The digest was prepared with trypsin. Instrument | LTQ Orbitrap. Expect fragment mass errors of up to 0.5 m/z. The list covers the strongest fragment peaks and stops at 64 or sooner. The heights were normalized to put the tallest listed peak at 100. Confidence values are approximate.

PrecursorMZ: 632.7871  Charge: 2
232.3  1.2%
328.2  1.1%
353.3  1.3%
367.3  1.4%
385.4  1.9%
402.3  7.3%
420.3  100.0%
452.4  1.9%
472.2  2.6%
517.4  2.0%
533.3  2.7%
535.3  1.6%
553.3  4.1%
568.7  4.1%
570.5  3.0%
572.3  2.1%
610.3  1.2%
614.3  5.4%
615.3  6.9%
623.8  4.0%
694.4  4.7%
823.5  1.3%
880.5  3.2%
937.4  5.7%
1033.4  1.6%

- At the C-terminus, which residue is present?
  Arginine, symbol R.

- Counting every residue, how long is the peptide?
  15 amino acid residues.

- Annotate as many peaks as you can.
  452.4: y4+
694.4: y7+ +GGQ
880.5: y9+ +GE
937.4: y10+ +G
533.3: y12++ +GA
568.7: y13++ +A
328.2: b5+
367.3: b6-H2O+
553.3: b8-H2O+
610.3: b9-H2O+
623.8: prec-H2O++

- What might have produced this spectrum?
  {"GAAGAGGEGGQGYGR": "99%"}